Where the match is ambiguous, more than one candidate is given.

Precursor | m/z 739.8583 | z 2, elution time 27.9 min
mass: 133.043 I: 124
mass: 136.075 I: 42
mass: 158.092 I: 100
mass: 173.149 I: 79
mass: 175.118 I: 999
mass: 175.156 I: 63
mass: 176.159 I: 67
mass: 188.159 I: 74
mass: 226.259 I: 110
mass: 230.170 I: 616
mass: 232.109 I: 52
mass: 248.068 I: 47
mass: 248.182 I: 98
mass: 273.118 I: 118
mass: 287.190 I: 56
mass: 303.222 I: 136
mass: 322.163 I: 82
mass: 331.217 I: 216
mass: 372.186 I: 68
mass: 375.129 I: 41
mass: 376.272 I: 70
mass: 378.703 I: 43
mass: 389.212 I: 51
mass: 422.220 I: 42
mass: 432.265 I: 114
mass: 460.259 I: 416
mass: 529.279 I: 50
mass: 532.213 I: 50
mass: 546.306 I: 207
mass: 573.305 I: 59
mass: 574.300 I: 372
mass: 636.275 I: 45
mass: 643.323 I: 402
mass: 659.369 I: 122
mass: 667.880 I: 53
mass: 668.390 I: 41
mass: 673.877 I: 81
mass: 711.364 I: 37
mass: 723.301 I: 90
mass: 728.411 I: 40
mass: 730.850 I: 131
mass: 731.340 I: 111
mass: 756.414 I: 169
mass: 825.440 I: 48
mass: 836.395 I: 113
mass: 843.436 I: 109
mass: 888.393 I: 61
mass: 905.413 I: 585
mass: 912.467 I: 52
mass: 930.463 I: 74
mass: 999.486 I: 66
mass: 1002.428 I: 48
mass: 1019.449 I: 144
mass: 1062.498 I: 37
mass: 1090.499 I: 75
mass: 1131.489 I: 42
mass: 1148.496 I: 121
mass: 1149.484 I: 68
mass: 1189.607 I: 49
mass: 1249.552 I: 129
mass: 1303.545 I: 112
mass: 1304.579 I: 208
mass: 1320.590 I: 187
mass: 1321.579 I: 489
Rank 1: [+229.1629]-TENHGAPAC[+57.0215]HR, probability 95%
Modified residues: a TMT 6/10/11-plex tag on the N-terminus and carbamidomethylation on C9
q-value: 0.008
From protein: Tyrosyl-DNA phosphodiesterase 1 (TDP1, Q9NUW8)
Position in protein: 127-137
Order not shown by the fragments: G5-H10
Fragment ions: imm(C(cam)) = 133.043, y1-NH3 = 158.092, y1 = 175.118, whole tag = 230.170, a1 = 303.222, b1 = 331.217, a2 = 432.265, b2 = 460.259, a3 = 546.306, b3 = 574.300, b4 = 711.364, precursor-H2O 2+ = 730.850, precursor-NH3 2+ = 731.340, y8-NH3 = 888.393, y8 = 905.413, y9-NH3 = 1002.428, y9 = 1019.449, y10 = 1148.496

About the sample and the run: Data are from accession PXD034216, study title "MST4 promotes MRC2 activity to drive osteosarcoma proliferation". Sample: Homo sapiens. Experimental condition: strain: SaOS-2; material: osteosarcoma cells; tmt mix: MST4 overexpression and empty vector control, three replicates each. Peptides were produced with trypsin as the protease. Fragmentation by HCD; spectra measured on Orbitrap Fusion.